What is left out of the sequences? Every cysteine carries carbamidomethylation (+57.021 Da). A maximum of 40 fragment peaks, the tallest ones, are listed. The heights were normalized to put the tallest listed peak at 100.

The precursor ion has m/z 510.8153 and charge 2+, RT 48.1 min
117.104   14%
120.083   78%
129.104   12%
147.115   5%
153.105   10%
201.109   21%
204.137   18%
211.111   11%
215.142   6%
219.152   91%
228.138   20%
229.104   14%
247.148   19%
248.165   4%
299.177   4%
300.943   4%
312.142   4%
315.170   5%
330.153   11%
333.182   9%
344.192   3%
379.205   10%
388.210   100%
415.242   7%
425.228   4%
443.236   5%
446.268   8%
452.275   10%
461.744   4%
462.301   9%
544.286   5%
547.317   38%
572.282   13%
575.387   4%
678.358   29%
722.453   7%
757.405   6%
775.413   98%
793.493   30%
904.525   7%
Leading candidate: VQAFITLTK - secure
Formula: C48H81N11O13
Calculated monoisotopic mass: 1019.6015 Da
Mass error: +14.2 ppm
Explained intensity: 27%
Cleavages seen: 6 of 8
Observed mass: 1019.616 Da
Matched peaks:
120.08,Imm-F
129.10,y(1)-H2O
147.12,y(1)
211.11,b(2)-NH3
228.14,b(2)
248.17,y(2)
299.18,b(3)
452.28,y(8)-H2O++
462.30,y(4)
575.39,y(5)
722.45,y(6)
793.49,y(7)
904.53,y(8)-NH3
Probable second peptide in the scan: VFPMTLEGK, charge 2, m/z 511.28; its peaks: y(2) 204.14, b(2) 247.15, y(3) 333.18, y(4) 446.27, y(5) 547.32, y(6) 678.36, y(7) 775.41

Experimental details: Recorded for this sample: material: bacterial cells; medium: meat simulation medium; time: exponential growth phase. Proteins were cut into peptides with trypsin. Fragment spectra were generated by HCD and measured on Q Exactive HF-X.